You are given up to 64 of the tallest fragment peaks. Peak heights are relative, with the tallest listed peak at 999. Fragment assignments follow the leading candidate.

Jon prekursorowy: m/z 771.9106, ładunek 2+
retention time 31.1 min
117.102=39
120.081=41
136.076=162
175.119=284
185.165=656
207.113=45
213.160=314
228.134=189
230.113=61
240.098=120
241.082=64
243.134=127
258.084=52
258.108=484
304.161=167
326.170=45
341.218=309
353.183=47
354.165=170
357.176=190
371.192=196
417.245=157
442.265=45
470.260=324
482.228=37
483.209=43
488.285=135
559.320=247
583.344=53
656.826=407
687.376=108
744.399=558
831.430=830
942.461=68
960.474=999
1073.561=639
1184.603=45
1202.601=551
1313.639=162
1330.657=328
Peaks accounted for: 175.119 (y1); 304.161 (y2); 417.245 (y3); 488.285 (y4); 559.320 (y5); 687.376 (y6); 744.399 (y7); 831.430 (y8); 960.474 (y9); 1073.561 (y10); 1202.601 (y11); 1330.657 (y12); 213.160 (b2); 341.218 (b3); 470.260 (b4); 583.344 (b5); 942.461 (y9-H2O); 1313.639 (y12-NH3); 656.826 (y12-H2O^2+); 185.165 (a2); 442.265 (a4); 228.134 (int VQ); 230.113 (int QE-CO); 240.098 (int QE-H2O); 243.134 (int EL); 258.108 (int QE); 353.183 (int QEL-H2O); 357.176 (int VQE); 371.192 (int QEL)
Candidate peptides:
* IVQELESGQAALER, probability 0.99
Molecular formula: C65H111N19O24
Calculated mass: 1541.8049 Da
Precursor mass error: +1.1 ppm
Bond coverage: 12 of 13
Order taken from the database: I1-V2

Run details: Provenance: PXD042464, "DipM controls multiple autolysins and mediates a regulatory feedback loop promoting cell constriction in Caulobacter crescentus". Organism: Caulobacter vibrioides. The study maps protein interaction partners of the cell-division regulator DipM and its autolysin targets in Caulobacter crescentus by crosslinking co-immunoprecipitation and mass spectrometry. These runs belong to the SdpA-FLAG bait experiment, in which the FLAG-tagged lytic transglycosylase SdpA is compared with an untagged SdpA control strain. Recorded for this sample: strain: NA1000 derivative; material: cells; extract: anti-FLAG co-immunoprecipitation after formaldehyde crosslinking. Digestion protease: trypsin. Recorded with HCD fragmentation (instrument: Q Exactive Plus).